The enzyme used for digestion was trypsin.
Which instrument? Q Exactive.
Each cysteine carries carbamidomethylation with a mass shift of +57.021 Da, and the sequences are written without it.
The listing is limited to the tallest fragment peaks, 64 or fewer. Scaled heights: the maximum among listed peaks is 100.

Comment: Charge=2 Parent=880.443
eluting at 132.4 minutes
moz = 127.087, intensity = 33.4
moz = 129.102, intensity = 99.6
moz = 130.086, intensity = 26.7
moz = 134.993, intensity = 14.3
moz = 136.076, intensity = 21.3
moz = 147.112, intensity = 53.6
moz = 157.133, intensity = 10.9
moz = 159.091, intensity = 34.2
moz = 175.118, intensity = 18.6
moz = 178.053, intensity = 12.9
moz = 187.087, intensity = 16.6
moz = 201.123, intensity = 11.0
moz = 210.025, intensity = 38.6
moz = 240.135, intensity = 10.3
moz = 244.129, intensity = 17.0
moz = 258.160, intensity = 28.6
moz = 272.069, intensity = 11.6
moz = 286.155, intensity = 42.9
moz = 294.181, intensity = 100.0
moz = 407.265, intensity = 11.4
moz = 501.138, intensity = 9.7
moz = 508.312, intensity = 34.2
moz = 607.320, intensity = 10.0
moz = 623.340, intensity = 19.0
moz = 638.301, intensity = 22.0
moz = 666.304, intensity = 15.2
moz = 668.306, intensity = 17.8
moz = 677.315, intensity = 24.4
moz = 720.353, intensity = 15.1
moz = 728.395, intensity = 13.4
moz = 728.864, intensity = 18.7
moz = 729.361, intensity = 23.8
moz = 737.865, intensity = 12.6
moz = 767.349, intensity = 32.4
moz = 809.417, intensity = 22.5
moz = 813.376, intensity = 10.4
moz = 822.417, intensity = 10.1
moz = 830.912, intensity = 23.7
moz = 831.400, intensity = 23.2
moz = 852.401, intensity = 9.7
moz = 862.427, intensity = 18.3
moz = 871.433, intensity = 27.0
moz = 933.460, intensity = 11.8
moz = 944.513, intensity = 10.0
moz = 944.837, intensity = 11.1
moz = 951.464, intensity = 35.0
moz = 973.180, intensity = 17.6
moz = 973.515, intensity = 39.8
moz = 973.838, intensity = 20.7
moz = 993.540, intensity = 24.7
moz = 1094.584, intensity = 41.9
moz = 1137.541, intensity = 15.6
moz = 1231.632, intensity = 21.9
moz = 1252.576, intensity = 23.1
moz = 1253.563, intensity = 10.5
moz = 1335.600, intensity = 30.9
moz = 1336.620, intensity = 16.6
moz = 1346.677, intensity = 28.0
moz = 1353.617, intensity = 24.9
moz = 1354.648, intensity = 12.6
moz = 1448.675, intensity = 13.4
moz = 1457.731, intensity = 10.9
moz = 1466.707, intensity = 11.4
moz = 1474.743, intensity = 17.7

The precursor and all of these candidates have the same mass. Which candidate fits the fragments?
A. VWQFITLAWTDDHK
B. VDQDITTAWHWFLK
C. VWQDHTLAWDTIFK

C - VWQDHTLAWDTIFK. Match counts for b and y ions: 6 for A, 5 for B and 22 for C.

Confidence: 0.99
Assignments:
129.102	y1-H2O
130.086	y1-NH3
147.112	y1
159.091	W immonium
258.160	a2
286.155	b2
294.181	y2
407.265	y3
508.312	y4
607.320	y10-H2O 2+
623.340	y5
638.301	a5
666.304	b5
668.306	b11-H2O 2+
677.315	b11 2+
728.864	y12-H2O 2+
729.361	y12-NH3 2+
737.865	y12 2+
767.349	b6
809.417	y6
830.912	y13 2+
862.427	b7-H2O
871.433	precursor-H2O 2+
933.460	b8-H2O
951.464	b8
993.540	y8
1094.584	y9
1137.541	b9
1231.632	y10
1252.576	b10
1335.600	b11-H2O
1346.677	y11
1353.617	b11
1448.675	b12-H2O
1466.707	b12
1474.743	y12